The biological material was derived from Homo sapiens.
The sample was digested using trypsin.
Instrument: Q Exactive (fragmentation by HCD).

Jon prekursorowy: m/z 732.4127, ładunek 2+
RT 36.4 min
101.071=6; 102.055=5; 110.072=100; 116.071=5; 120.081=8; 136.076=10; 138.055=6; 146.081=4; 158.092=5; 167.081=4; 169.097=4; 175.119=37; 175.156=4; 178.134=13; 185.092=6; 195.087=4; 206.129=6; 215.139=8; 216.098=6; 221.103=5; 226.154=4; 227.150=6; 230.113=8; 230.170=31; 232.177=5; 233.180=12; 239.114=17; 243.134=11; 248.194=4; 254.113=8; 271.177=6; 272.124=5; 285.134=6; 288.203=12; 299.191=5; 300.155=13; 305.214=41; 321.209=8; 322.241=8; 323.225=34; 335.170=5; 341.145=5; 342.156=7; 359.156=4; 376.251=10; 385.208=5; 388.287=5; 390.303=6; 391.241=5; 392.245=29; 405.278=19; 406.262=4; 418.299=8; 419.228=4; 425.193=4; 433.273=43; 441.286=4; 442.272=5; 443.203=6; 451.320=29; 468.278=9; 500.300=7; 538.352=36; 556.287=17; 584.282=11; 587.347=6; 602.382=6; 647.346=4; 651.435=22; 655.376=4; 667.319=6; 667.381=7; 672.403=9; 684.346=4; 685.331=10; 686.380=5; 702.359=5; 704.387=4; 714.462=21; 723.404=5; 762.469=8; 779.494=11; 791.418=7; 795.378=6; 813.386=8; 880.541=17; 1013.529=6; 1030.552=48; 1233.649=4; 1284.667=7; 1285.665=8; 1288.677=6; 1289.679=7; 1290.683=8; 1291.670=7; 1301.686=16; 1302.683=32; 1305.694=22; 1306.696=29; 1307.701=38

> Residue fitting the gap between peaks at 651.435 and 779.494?
The gap comes to 128.059. The residue that fits is glutamine (Q), residue mass 128.059.

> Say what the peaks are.
y1 at 451.320, y2 at 538.352, y3 at 651.435, y4 at 779.494, y5 at 880.541, b2 at 243.134, b3 at 300.155, b5 at 584.282, b6 at 685.331, b7 at 813.386, y4-NH3 at 762.469, y6-H2O++ at 500.300, b6-H2O at 667.319, b7-H2O at 795.378, a2 at 215.139, a5 at 556.287, p-H2O++ at 723.404, internal-GFH at 342.156, internal-GFHT at 443.203, imm(Q) at 101.071, imm(E) at 102.055, imm(H) at 110.072, imm(F) at 120.081, intact tag at 305.214

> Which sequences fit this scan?
LEGFHTQISK[TMTpro] - 0.99

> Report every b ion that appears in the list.
b2, b3, b5, b6 and b7.

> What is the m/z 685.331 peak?
m/z 685.331 = b6; the first 6 residues (LEGFHT), charge 1+.

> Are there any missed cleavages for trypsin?
No, none.